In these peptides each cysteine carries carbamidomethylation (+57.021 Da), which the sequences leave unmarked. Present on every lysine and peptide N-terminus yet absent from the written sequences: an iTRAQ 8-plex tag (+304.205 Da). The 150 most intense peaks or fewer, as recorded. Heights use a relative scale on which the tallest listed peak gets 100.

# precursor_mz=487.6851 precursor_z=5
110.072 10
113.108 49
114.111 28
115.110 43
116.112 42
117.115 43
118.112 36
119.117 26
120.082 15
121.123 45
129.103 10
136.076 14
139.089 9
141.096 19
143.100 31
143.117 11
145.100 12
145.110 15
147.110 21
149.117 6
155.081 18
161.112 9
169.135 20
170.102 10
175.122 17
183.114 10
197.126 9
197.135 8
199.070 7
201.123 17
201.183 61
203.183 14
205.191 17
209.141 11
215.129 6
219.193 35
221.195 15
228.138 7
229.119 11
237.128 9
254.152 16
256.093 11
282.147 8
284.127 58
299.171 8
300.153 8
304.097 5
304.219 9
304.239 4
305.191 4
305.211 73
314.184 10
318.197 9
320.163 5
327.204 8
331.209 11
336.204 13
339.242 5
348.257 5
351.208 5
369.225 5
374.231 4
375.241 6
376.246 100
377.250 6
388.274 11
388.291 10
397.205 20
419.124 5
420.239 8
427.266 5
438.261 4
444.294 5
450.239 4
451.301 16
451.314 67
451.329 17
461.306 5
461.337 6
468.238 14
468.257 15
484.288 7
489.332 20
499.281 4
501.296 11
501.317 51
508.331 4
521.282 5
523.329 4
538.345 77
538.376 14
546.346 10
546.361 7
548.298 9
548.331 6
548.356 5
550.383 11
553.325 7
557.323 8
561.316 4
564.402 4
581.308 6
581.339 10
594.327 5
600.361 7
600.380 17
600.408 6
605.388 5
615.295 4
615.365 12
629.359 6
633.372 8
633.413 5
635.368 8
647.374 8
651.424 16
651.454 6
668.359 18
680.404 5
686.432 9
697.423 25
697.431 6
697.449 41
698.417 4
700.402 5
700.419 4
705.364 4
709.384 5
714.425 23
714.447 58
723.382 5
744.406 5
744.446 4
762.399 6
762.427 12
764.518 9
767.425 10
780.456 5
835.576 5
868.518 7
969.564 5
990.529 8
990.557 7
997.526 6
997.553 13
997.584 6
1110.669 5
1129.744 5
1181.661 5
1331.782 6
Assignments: 175.122 -> y1 +R | 331.209 -> y3 +GV | 444.294 -> y4 +L | 501.317 -> y5 +G | 600.380 -> y6 +V | 697.431 -> y7 +P | 1129.744 -> y8 +K | 1331.782 -> y10 +SD | 780.456 -> y12^2 +DL | 376.246 -> b1 +A | 489.332 -> b2 +I | 546.361 -> b3 +G | 762.427 -> b5 +SE | 990.529 -> b7 +LD | 314.184 -> y3-NH3 | 427.266 -> y4-NH3 | 680.404 -> y7-NH3 | 714.425 -> y11-NH3^2 | 615.365 -> b4-H2O | 744.406 -> b5-H2O | 348.257 -> a1 | 461.337 -> a2 | 484.288 -> prec-NH3^5 | 305.211 -> intact tag | 113.108 -> reporter ion | 114.111 -> reporter ion | 115.110 -> reporter ion | 116.112 -> reporter ion | 117.115 -> reporter ion | 118.112 -> reporter ion | 119.117 -> reporter ion | 121.123 -> reporter ion | 377.250 -> b1 M+1
Proposed peptides: {"AIGSELDLSDKPVGLGVR": 0.99}
Modified residues: only the fixed ones | Monoisotopic mass: 2433.4052 Da | Precursor mass error: -6.6 ppm | Share of listed intensity explained: 35% | Backbone bonds with an ion: 14 of 17 | Organism: Arachis hypogaea | Observed mass: 2433.389 Da

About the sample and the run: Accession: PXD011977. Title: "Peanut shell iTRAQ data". In terms of species, the sample is from Arachis hypogaea. The sample: run type: fraction series; material: shell; extract: high-pH reversed-phase peptide fraction; itraq channels: mixed treatment conditions. Proteins were cut into peptides with trypsin. These spectra were measured on TripleTOF 5600.